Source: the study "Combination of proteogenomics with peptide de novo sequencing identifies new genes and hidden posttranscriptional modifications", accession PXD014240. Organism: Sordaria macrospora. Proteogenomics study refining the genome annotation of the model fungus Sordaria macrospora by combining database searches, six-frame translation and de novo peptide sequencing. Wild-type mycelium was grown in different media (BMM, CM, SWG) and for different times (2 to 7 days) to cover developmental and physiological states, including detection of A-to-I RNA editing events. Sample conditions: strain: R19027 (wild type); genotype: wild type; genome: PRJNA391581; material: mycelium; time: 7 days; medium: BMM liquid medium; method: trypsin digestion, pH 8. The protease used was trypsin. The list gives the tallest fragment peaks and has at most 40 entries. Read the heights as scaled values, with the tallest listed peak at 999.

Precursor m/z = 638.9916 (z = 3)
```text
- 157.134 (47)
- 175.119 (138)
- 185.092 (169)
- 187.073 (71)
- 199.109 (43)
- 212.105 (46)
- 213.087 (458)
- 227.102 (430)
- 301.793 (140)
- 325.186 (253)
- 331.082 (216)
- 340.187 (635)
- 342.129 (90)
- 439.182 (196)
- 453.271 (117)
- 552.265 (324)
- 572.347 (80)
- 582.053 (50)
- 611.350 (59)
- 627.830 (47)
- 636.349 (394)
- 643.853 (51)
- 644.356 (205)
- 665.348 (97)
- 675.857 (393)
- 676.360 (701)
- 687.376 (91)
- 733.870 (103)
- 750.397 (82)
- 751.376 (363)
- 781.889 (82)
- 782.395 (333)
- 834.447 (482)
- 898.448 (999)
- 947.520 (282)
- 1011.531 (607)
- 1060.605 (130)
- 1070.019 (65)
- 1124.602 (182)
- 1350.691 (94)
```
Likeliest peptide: (-17.03)-QGALPDPELIFDSVM(+15.99)KR
Confidence in the match: 99%
Mods: cyclisation to pyroglutamate on the N-terminus and oxidation on M15 | Molecular formula: C85H135N21O27S | Monoisotopic mass: 1913.9557 Da | Error: -1.4 ppm | Explained intensity: 58% | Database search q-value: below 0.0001 | Protein: Linoleate diol synthase (SMACR_09193, A0A8S9A3N1) | Position in protein: 210-226 | Protein's organism: Sordaria macrospora | Observed mass: 1913.953 Da | Stretches of unproven order: Q1-L4, P5-D6, P7-E8, S13-K16
Annotation:
```text
- 157.134 (47) = ?
- 175.119 (138) = y1
- 185.092 (169) = ?
- 187.073 (71) = ?
- 199.109 (43) = ?
- 212.105 (46) = a3
- 213.087 (458) = ?
- 227.102 (430) = ?
- 301.793 (140) = ?
- 325.186 (253) = ?
- 331.082 (216) = ?
- 340.187 (635) = int PEL
- 342.129 (90) = int DPE
- 439.182 (196) = int PDPE
- 453.271 (117) = int PELI
- 552.265 (324) = int PDPEL
- 572.347 (80) = y5-64
- 582.053 (50) = ?
- 611.350 (59) = ?
- 627.830 (47) = ?
- 636.349 (394) = y5
- 643.853 (51) = ?
- 644.356 (205) = ?
- 665.348 (97) = int PDPELI
- 675.857 (393) = y11^2+
- 676.360 (701) = ?
- 687.376 (91) = y6-64
- 733.870 (103) = ?
- 750.397 (82) = ?
- 751.376 (363) = y6
- 781.889 (82) = y13^2+
- 782.395 (333) = ?
- 834.447 (482) = y7-64
- 898.448 (999) = y7
- 947.520 (282) = ?
- 1011.531 (607) = y8
- 1060.605 (130) = ?
- 1070.019 (65) = ?
- 1124.602 (182) = y9
- 1350.691 (94) = y11
```